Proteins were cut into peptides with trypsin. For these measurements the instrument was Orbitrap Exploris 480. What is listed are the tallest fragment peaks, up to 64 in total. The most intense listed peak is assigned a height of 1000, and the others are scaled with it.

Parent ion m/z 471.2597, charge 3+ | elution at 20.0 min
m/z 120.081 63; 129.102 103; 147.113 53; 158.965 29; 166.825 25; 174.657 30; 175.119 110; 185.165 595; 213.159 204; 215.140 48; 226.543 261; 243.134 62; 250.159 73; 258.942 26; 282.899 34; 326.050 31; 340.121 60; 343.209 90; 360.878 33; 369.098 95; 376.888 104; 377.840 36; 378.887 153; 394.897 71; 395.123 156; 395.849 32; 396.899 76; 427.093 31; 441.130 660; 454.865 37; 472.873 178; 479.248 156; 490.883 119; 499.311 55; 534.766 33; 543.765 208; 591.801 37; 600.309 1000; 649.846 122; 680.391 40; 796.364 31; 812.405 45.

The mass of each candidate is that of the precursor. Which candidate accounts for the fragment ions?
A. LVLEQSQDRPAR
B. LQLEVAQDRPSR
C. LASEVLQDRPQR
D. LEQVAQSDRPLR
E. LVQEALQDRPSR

Candidate A.

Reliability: firm, 99%
Ions assigned:
m/z 175.119: y1
m/z 185.165: a2
m/z 213.159: b2
m/z 215.140: LE-CO internal
m/z 243.134: LE internal
m/z 250.159: y4²⁺
m/z 343.209: y3
m/z 479.248: y8²⁺
m/z 499.311: y4
m/z 534.766: y9-H2O²⁺
m/z 543.765: y9²⁺
m/z 591.801: y10-NH3²⁺
m/z 600.309: y10²⁺
m/z 649.846: y11²⁺
m/z 812.405: y7-NH3